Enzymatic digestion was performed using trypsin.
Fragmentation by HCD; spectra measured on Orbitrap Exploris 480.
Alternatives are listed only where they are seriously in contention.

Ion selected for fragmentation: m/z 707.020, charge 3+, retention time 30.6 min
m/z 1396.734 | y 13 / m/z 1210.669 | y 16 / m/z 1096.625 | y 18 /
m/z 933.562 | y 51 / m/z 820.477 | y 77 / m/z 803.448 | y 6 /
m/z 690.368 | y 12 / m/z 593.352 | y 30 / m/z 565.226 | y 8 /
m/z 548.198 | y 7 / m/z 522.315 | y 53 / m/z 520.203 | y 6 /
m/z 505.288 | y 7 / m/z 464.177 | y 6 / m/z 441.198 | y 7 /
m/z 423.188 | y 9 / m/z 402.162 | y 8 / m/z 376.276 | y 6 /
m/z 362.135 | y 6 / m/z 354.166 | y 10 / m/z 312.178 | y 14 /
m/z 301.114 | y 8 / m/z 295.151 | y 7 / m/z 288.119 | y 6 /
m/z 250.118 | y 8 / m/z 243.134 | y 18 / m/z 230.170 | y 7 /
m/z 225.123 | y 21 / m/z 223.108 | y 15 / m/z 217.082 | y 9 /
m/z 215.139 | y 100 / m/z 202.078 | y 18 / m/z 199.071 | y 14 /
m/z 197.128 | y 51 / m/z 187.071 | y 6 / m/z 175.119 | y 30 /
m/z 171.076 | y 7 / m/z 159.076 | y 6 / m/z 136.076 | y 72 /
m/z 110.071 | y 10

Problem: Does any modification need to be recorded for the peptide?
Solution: No.

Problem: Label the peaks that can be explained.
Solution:
y1 175.119
y2 312.178
y4 522.315
y5 593.352
y7 820.477
y8 933.562
y9 1096.625
y10 1210.669
y12 1396.734
b2 243.134
y2-NH3 295.151
y4-NH3 505.288
y6-NH3 690.368
y7-NH3 803.448
b2-H2O 225.123
b3-H2O 354.166
b4-H2O 441.198
a2 215.139
internal TG 159.076
internal GE 187.071
internal ES-H2O 199.071
internal ES 217.082
internal TGE 288.119
internal GEN 301.114
internal TGEN 402.162
internal GENY 464.177
immonium H 110.071
immonium Y 136.076

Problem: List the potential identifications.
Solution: EIESYTGENYLINAPIHR
Posterior probability: 99%
Other candidates: none in contention

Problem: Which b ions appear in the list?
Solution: b2.

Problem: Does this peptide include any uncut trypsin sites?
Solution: There are none.

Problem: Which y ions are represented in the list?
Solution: y1, y2, y4, y5, y7, y8, y9, y10 and y12.